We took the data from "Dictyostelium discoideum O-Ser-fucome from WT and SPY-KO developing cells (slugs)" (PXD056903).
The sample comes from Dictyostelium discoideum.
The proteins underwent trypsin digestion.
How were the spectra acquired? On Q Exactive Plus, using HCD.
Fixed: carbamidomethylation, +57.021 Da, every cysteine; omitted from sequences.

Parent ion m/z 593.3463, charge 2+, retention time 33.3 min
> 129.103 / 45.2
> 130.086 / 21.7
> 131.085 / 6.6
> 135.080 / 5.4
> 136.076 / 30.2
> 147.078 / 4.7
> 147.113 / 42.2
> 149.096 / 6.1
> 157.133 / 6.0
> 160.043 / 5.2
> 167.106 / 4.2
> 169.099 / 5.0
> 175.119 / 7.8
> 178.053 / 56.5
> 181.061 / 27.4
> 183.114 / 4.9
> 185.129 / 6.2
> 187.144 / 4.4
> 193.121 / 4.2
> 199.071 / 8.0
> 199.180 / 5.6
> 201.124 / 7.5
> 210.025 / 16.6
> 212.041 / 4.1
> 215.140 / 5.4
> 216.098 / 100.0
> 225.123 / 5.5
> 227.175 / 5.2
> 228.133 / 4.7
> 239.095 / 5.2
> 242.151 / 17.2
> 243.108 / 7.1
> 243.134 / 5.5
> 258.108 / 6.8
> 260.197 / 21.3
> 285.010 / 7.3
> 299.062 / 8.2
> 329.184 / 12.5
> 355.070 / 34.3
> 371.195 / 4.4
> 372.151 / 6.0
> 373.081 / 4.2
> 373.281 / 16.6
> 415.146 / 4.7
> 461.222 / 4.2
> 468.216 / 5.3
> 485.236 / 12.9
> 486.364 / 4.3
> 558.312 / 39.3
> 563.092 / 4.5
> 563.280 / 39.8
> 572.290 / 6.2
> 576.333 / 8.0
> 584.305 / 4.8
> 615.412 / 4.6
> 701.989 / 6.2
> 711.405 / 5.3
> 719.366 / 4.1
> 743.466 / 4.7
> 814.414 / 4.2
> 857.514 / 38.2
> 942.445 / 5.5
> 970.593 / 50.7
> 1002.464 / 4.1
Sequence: SQLNQELLLK
Confidence: 0.99
Modified residues: none; Formula: C52H92N14O17; Theoretical neutral mass: 1184.6765 Da; Error: +1.3 ppm; Matched intensity: 45%; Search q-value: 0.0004; Organism: Dictyostelium discoideum; Precursor neutral mass: 1184.678 Da
Ion assignments: 147.113 y1 | 260.197 y2 | 373.281 y3 | 486.364 y4 | 615.412 y5 | 743.466 y6 | 857.514 y7 | 970.593 y8 | 216.098 b2 | 329.184 b3 | 129.103 y1-H2O | 130.086 y1-NH3 | 199.071 b2-NH3 | 371.195 internal QEL | 372.151 internal NQE | 485.236 internal LNQE